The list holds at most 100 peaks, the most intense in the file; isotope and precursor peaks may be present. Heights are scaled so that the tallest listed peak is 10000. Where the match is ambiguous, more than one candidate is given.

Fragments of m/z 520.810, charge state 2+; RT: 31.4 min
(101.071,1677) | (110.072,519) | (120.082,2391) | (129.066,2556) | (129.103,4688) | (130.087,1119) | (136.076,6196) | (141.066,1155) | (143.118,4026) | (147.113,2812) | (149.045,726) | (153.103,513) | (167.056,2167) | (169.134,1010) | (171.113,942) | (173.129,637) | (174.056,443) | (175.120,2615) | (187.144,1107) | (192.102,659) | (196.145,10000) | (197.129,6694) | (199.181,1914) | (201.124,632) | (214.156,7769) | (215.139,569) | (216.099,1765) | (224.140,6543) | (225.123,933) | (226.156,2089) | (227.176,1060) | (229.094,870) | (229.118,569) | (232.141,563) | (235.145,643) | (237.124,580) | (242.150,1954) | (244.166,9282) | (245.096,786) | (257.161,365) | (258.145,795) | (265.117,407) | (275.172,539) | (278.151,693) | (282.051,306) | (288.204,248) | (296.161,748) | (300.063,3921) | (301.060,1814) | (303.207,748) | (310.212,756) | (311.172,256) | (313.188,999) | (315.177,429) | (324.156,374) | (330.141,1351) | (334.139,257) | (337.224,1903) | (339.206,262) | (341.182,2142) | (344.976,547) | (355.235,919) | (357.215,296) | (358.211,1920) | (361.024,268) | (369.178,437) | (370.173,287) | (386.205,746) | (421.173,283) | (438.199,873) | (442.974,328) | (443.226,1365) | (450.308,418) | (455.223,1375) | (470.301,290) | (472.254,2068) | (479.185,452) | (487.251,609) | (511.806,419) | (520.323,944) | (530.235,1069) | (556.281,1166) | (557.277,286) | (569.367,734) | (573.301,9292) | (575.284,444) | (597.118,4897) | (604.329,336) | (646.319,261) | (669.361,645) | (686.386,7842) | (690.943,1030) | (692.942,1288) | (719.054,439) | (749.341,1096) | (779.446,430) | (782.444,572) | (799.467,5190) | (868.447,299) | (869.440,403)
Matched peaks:
y1 +K	147.113
y2 +P	244.166
y3 +N	358.211
y4 +N	472.254
y5 +T	573.301
y6 +I	686.386
y7 +I	799.467
b2 +QL	242.150
b3 +I	355.235
b5 +IT	569.367
y1-H2O	129.103
y1-NH3	130.087
y2-H2O	226.156
y3-NH3	341.182
y4-NH3	455.223
y5-H2O^2	278.151
y6-NH3	669.361
y7-NH3	782.444
b2-H2O	224.140
b2-NH3	225.123
b3-H2O	337.224
b4-H2O	450.308
b7-H2O	779.446
a1	101.071
a2	214.156
parent-H2O^2	511.806
internal IT-CO	187.144
internal IT-H2O	197.129
internal LI-CO	199.181
internal IT	215.139
internal TN	216.099
internal LI	227.176
internal NN	229.094
internal TNN	330.141
internal ITNN	443.226
Candidate: QLIITNNPK (prob. 99%)
PTMs: none; Molecular formula: C46H81N13O14; Calculated mass: 1039.6026 Da; Explained intensity: 56%; Bond coverage: 7 of 8; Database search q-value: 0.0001

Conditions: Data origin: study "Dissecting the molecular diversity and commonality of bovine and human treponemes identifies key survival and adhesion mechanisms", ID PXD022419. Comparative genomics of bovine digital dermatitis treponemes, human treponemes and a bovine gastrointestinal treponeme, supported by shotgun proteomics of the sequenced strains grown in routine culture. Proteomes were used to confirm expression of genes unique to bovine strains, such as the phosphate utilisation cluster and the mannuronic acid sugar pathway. The sample: organism: Treponema sp. T19; material: cell pellet. Digestion: trypsin. The experiment used Q Exactive as its mass spectrometer.